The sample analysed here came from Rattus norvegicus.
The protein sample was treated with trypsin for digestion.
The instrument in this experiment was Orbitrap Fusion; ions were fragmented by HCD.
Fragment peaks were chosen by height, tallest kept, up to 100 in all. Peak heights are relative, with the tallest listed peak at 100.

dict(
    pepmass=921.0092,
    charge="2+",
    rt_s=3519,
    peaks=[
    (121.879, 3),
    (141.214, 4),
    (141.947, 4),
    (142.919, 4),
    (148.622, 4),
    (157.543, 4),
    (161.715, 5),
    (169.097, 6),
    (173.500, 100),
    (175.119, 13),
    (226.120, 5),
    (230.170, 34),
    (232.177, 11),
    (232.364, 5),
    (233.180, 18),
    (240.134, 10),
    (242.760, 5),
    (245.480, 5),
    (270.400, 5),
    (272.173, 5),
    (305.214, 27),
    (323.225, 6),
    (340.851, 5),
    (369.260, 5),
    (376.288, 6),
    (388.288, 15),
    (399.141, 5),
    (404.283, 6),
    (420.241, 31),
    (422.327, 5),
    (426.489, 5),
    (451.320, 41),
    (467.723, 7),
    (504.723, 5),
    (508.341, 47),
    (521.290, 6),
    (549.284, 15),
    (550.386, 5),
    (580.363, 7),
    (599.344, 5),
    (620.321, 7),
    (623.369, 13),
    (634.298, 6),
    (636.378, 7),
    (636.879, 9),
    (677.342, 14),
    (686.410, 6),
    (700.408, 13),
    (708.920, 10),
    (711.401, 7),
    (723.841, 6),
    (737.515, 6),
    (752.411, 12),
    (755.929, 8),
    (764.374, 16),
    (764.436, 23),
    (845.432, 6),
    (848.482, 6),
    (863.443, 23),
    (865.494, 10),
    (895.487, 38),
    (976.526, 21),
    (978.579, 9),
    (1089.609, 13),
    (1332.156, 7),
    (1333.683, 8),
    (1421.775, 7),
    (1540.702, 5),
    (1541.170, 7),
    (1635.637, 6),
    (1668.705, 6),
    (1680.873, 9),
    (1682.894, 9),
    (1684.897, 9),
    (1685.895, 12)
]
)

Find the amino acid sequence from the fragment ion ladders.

Given a precursor m/z of 921.0092 and a charge of 2+, the neutral mass equals 1840.004 Da.

The y-ion series, read from the C-terminus, with a start of 19.018 (water plus a proton):
y1 451.320: +432.302 = K(+304.21)
y2 508.341: +57.021 = G
y3 623.369: +115.028 = D
y4 752.411: +129.042 = E
y5 865.494: +113.083 = L/I
y6 978.579: +113.085 = L/I
y? 1421.775: +443.196 = a gap, left open
From: last y ion; to: whole peptide (MH+); difference: 419.24 = D with the terminal +304.21

b series (read from the N-terminus; start 1.007, a proton):
b1 420.241: +419.234 = D with the terminal +304.21
b2 549.284: +129.043 = E
b3 620.321: +71.037 = A
b4 677.342: +57.021 = G
b5 764.374: +87.032 = S
b6 863.443: +99.069 = V
b7 976.526: +113.083 = L/I
b8 1089.609: +113.083 = L/I
b10 1333.683: +244.074 = a gap, perhaps D + E, or M(+15.99) + P
From the last b ion to the whole peptide (MH+ - H2O): 489.32 = a gap, perhaps G + K(+304.21)

It matches (+304.21)-DEAGSVLLEDGK(+304.21), which is 1840.008 Da by calculation. These steps cannot tell L from I.

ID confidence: confident, 99%
Annotated peaks:
- 508.341: y2
- 451.320: y1
- 420.241: b1
- 305.214: tag ion
- 863.443: b6
- 976.526: b7
- 764.374: b5
- 549.284: b2
- 677.342: b4
- 1089.609: b8
- 623.369: y3
- 752.411: y4
- 865.494: y5
- 978.579: y6
- 1333.683: b10
- 1421.775: y11
- 620.321: b3
- 845.432: b6-H2O
- 521.290: a2